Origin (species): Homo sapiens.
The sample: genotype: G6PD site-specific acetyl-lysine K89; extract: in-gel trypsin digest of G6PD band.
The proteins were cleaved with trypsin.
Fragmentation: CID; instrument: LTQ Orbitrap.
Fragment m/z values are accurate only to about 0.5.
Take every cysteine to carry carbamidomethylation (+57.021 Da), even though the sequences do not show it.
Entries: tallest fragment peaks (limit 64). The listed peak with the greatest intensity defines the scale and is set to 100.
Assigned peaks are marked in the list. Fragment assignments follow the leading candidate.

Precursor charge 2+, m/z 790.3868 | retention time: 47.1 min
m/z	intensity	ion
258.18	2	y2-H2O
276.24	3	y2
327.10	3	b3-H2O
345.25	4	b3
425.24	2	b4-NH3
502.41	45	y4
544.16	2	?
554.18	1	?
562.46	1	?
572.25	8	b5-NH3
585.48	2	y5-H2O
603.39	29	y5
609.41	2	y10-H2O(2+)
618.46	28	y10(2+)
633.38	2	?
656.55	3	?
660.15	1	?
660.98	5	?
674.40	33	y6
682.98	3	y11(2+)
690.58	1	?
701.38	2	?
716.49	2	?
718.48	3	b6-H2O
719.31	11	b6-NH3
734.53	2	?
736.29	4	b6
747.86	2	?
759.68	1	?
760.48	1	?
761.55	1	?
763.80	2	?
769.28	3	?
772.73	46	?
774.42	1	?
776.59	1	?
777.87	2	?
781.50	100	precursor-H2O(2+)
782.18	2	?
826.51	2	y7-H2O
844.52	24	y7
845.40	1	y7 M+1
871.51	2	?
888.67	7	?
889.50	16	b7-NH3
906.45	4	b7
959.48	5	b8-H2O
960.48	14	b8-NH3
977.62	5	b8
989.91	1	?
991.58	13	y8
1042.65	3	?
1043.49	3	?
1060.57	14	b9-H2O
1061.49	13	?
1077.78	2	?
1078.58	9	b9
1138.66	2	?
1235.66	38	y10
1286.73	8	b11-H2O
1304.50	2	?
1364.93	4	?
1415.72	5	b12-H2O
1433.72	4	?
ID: QSEPFFK(+42.01)ATPEEK
Certainty: 0.99
Alternative assignments: none
Calculated monoisotopic mass: 1578.7566 Da; Error: +1.6 ppm; Bond coverage: 8 of 12; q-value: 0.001; Taxon: Homo sapiens; Observed mass: 1578.759 Da; Residues whose order the peaks leave open: Q1-S2, P4-F5, P10-E11, E12-K13